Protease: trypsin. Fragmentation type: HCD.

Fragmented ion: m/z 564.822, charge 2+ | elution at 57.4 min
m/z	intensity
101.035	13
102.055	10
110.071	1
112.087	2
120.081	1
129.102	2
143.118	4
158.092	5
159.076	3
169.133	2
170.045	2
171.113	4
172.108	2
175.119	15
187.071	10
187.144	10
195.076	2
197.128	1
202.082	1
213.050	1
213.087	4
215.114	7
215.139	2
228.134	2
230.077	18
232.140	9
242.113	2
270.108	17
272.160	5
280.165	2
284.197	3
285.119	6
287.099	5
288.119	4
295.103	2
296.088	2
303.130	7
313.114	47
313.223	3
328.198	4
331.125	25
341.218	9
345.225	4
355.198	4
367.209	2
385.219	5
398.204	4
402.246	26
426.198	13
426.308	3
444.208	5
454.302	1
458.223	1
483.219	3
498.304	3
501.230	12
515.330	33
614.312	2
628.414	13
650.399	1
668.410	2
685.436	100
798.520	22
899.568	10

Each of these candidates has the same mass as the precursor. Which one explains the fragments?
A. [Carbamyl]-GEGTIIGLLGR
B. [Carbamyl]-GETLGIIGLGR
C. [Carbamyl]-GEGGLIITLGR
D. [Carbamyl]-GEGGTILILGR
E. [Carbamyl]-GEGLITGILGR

Option B, [Carbamyl]-GETLGIIGLGR. Matched b and y ions stand at 11 for A, 15 for B, 7 for C, 7 for D and 9 for E.

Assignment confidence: 0.99
Fragment assignments:
b1 101.035
immonium E 102.055
immonium R-NH3 112.087
int. LG-CO 143.118
y1-NH3 158.092
int. LG 171.113
y1 175.119
int. TL-CO 187.144
int. TL-H2O 197.128
a2 202.082
y2-NH3 215.114
int. TL 215.139
int. GLG 228.134
b2 230.077
y2 232.140
int. TLG 272.160
int. LGI 284.197
a3 303.130
b3-H2O 313.114
y3-NH3 328.198
b3 331.125
int. GIIG 341.218
y3 345.225
y4-NH3 385.219
y4 402.246
b4-H2O 426.198
b4 444.208
b5-H2O 483.219
y5-NH3 498.304
b5 501.230
y5 515.330
b6 614.312
y6 628.414
y7-NH3 668.410
y7 685.436
y8 798.520
y9 899.568